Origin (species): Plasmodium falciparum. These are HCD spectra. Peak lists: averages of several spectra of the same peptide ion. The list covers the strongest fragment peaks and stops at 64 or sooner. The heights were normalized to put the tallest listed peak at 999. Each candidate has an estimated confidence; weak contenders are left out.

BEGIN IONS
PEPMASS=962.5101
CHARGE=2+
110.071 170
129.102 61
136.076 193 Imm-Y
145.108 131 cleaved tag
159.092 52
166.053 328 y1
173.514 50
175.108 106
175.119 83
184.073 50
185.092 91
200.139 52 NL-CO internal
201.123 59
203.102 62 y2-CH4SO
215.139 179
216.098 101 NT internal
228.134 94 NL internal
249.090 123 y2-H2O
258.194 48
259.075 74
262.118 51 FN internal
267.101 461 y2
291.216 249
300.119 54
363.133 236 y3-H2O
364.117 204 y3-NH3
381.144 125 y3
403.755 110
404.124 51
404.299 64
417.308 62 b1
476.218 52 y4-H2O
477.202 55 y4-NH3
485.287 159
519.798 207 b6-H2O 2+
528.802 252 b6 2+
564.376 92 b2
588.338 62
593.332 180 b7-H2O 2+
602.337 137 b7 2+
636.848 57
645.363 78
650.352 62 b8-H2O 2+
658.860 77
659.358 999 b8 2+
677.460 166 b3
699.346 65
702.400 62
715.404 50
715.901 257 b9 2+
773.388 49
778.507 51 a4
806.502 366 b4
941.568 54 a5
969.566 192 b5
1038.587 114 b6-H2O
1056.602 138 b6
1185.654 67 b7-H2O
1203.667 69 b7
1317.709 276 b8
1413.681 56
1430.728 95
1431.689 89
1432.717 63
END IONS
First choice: (itraq4)-K(itraq4)FLEYSFNLLNTM(ox), 0.99
Matched intensity: 70%; Bonds covered: 12 of 12; Order not shown by the fragments: none